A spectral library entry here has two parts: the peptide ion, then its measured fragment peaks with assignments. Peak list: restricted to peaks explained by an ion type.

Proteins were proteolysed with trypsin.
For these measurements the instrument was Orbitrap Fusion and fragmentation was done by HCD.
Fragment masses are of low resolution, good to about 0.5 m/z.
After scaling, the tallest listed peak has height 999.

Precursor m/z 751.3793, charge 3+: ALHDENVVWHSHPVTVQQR
> mz: 157.01, RelativeIntensity: 115, ann: a2 or y1-H2O
> mz: 159.04, RelativeIntensity: 152, ann: W immonium
> mz: 175.09, RelativeIntensity: 230, ann: y1
> mz: 285.14, RelativeIntensity: 91, ann: y2-H2O
> mz: 304.19, RelativeIntensity: 89, ann: b3-H2O
> mz: 322.14, RelativeIntensity: 244, ann: b3
> mz: 414.35, RelativeIntensity: 120, ann: y7^2
> mz: 431.25, RelativeIntensity: 215, ann: y3
> mz: 437.16, RelativeIntensity: 99, ann: b4
> mz: 562.93, RelativeIntensity: 281, ann: y14^3
> mz: 566.17, RelativeIntensity: 136, ann: b5
> mz: 594.94, RelativeIntensity: 144, ann: y10^2
> mz: 687.41, RelativeIntensity: 395, ann: y11^2 or b18-H2O^3
> mz: 690.07, RelativeIntensity: 999, ann: y17^3
> mz: 745.67, RelativeIntensity: 220, ann: precursor-H2O^3
> mz: 827.42, RelativeIntensity: 824, ann: y7
> mz: 828.43, RelativeIntensity: 246, ann: y7+i
> mz: 861.87, RelativeIntensity: 155, ann: b15^2
> mz: 964.47, RelativeIntensity: 184, ann: y8
> mz: 966.02, RelativeIntensity: 688, ann: y16^2
> mz: 1034.45, RelativeIntensity: 166, ann: y17^2
> mz: 1051.60, RelativeIntensity: 145, ann: y9
> mz: 1052.52, RelativeIntensity: 119, ann: y9+i
> mz: 1064.54, RelativeIntensity: 84, ann: b9
> mz: 1173.62, RelativeIntensity: 64, ann: a10
> mz: 1188.61, RelativeIntensity: 110, ann: y10
> mz: 1189.62, RelativeIntensity: 76, ann: y10+i
> mz: 1374.63, RelativeIntensity: 69, ann: y11
Est. probability: 0.99